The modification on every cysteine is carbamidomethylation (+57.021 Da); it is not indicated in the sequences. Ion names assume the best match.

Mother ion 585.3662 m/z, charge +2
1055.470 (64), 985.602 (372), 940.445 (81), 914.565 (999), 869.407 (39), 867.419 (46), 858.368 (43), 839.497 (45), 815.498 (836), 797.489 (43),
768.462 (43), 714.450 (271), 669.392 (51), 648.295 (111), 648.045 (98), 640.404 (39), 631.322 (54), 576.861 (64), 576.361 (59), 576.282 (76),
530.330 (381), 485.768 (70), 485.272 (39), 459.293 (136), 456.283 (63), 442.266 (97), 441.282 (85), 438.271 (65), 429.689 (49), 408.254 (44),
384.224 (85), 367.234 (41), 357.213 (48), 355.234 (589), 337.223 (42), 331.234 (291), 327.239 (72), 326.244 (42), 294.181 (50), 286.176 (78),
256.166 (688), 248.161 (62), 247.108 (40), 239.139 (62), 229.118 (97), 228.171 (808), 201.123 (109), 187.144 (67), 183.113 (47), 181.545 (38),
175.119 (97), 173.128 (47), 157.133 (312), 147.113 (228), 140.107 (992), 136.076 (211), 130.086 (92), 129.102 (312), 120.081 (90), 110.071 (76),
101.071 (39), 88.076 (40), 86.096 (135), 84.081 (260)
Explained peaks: 84.08 = immonium K-NH3, 86.10 = immonium L/I, 129.10 = y1-H2O, 130.09 = y1-NH3, 147.11 = y1, 157.13 = a1, 286.18 = VVS internal, 355.23 = y3-NH3, 357.21 = VSGI internal, 384.22 = ASKP internal, 441.28 = y4-H2O, 442.27 = y4-NH3, 459.29 = y4, 530.33 = y5, 576.36 = p-H2O²⁺, 576.86 = p-H2O²⁺+i, 640.40 = b6, 985.60 = y10
Match: K(prop)VVSGIASKPK (prob. 0.40)

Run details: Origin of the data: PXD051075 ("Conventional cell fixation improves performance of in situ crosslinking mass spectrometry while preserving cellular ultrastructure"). Species in the dataset: Escherichia coli and Homo sapiens. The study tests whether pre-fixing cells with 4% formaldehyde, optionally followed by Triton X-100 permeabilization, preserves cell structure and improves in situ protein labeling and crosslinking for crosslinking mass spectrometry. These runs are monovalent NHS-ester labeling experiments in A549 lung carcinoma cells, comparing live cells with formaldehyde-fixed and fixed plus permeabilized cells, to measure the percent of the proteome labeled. Conditions of this sample: strain: A549; material: cells; treatment: no fixation; dose: 1 mM labeling reagent; time: 30 min labeling; medium: Ham's F-12K with 10% FBS. Proteolytic enzyme: trypsin. Instrument: Orbitrap Eclipse; fragmentation: HCD.